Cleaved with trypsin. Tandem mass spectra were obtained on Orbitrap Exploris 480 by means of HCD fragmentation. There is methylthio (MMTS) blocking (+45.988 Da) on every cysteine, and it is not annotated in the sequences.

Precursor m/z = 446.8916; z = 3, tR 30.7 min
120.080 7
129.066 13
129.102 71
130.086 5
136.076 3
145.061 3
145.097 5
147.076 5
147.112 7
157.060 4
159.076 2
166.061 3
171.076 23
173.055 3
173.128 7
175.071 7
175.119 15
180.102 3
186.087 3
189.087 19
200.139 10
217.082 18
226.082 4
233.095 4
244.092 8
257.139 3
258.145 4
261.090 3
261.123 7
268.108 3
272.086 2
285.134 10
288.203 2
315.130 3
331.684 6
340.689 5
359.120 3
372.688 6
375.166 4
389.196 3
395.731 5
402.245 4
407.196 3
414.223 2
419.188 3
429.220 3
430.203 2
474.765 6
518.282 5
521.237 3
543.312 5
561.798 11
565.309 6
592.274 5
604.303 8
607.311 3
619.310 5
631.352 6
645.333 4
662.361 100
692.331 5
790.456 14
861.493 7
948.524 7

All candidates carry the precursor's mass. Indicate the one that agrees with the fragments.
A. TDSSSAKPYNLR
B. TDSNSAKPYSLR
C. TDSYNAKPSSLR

Answer: A
Ion matches (b and y): 15 for A, 6 for B and 6 for C.

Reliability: 99%
Ion assignments: 175.119 y1, 288.203 y2, 402.245 y3, 565.309 y4, 662.361 y5, 331.684 y5++, 790.456 y6, 395.731 y6++, 861.493 y7, 948.524 y8, 474.765 y8++, 518.282 y9++, 561.798 y10++, 619.310 y11++, 217.082 b2, 645.333 y5-NH3, 189.087 a2, 147.076 internal SS-CO, 157.060 internal SS-H2O, 159.076 internal SA, 175.071 internal SS, 200.139 internal AK, 261.123 internal PY, 375.166 internal PYN, 136.076 Y immonium